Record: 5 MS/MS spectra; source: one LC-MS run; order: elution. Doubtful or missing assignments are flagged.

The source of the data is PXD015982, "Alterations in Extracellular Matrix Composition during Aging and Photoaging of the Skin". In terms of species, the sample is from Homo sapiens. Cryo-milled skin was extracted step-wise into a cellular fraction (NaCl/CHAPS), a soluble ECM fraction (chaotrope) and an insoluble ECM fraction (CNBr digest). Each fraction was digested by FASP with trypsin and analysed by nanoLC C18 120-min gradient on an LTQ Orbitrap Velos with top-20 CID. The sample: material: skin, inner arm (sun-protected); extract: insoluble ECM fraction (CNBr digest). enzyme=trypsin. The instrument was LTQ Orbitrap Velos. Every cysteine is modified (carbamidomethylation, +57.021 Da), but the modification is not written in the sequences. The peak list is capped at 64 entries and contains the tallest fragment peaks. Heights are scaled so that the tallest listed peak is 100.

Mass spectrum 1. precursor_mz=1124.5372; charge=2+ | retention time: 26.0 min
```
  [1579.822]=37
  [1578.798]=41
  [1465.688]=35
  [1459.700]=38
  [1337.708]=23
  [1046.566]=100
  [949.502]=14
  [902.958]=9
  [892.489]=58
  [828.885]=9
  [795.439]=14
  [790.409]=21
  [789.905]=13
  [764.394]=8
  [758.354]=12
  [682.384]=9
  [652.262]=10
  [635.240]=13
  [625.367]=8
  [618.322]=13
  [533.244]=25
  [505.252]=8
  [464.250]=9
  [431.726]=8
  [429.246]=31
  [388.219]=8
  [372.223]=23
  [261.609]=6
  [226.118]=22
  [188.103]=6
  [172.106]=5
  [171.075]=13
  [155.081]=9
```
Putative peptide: GENGSPGAP(ox)GAPGHPGPP(ox)GPVGPAGK (doubtful)
Ions assigned:
155.081  int. PG
171.075  int. P(ox)G
226.118  int. PGA
372.223  y4
429.246  y5
464.250  int. PP(ox)GPV
533.244  int. P(ox)GAPGH
625.367  y7
652.262  b8-18
682.384  y8
789.905  y18^2+
790.409  y18^2+ isotope
795.439  y9
892.489  y10
949.502  y11
1046.566  y12
1337.708  y15
1578.798  y18

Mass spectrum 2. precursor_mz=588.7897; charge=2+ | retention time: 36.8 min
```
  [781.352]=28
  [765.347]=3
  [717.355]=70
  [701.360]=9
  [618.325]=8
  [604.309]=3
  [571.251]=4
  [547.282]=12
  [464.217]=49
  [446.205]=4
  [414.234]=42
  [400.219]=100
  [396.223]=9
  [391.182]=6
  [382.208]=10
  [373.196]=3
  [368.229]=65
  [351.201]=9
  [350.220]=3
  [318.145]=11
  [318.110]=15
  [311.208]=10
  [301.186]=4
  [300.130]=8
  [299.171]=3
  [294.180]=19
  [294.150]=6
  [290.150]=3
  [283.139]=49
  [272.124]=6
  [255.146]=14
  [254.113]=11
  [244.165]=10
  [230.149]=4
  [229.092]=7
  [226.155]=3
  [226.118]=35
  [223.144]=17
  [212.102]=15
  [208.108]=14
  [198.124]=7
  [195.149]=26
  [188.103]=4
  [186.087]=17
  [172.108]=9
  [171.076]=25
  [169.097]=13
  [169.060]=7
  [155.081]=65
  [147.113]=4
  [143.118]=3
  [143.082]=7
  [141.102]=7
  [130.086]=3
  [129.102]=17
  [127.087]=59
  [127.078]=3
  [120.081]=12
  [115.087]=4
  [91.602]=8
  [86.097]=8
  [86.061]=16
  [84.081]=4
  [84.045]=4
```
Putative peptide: GPAGIP(ox)GFP(ox)GM(ox)K (leaning)
Ions assigned:
84.081  imm(K-17)
86.097  imm(L/I)
120.081  imm(F)
127.087  a2
129.102  y1-18
130.086  y1-17
147.113  y1
155.081  b2
198.124  a3
208.108  b3-18
226.118  b3
230.149  y2-64
255.146  a4
283.139  b4
294.150  y2
318.110  int. P(ox)GM(ox)
318.145  int. P(ox)GF
368.229  a5
391.182  y7^2+
396.223  b5
400.219  y4-64
446.205  y4-18
464.217  y4
604.309  y6-64
717.355  y7-64
781.352  y7

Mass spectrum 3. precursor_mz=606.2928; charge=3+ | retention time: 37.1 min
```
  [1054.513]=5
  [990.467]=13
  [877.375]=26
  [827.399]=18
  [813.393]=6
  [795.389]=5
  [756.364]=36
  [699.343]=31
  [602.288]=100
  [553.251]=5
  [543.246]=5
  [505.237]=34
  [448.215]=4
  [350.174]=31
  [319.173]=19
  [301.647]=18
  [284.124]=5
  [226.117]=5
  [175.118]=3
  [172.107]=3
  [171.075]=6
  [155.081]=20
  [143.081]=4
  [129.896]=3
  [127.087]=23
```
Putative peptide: GPP(ox)GPMGPP(ox)GLAGPPGESGR (tentative) / GPPGPM(ox)GPP(ox)GLAGPPGESGR (doubtful)
Ions assigned for the first candidate:
127.087  a2
143.081  int. P(ox)G-28
155.081  b2
171.075  int. P(ox)G
175.118  y1
226.117  int. AGP
284.124  int. PGE
301.647  y6^2+
319.173  y3
350.174  y7^2+
448.215  y4
505.237  y5
553.251  b6
602.288  y6
699.343  y7
756.364  y8
827.399  y9
877.375  b10
990.467  b11

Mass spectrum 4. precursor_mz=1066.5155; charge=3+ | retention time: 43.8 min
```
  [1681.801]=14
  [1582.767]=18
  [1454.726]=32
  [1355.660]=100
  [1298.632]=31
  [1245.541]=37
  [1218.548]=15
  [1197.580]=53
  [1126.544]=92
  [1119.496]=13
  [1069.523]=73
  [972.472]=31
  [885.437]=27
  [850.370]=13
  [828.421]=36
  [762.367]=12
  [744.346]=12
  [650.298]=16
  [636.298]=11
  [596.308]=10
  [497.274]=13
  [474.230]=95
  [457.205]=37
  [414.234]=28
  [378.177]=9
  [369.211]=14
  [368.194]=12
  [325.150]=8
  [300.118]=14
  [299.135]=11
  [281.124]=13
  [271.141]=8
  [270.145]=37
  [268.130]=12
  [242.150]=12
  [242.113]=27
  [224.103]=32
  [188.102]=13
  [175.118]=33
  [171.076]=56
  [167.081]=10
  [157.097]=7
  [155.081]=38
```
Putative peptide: GPSGPP(ox)GPDGNKGEPGVVGAVGTAGPSGPSGLP(ox)GER (doubtful) / GPSGPPGPDGNKGEP(ox)GVVGAVGTAGPSGPSGLP(ox)GER (doubtful)
Ions assigned for the first candidate:
155.081  b2
157.097  int. GV
171.076  int. P(ox)G
175.118  y1
224.103  b3-18
242.113  b3
268.130  int. GPP(ox)
271.141  a4
281.124  b4-18
299.135  b4
300.118  int. P(ox)GE
325.150  int. GPP(ox)G
378.177  b5-18
457.205  y4-17
474.230  y4
828.421  y8
885.437  y9
972.472  y10
1069.523  y11
1126.544  y12
1197.580  y13
1245.541  b14-18
1298.632  y14
1355.660  y15
1454.726  y16
1582.767  y18

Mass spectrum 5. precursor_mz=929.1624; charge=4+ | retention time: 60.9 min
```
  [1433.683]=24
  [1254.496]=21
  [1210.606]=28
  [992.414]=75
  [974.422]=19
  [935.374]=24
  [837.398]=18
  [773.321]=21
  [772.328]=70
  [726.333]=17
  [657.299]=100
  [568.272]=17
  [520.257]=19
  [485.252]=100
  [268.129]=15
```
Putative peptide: unassigned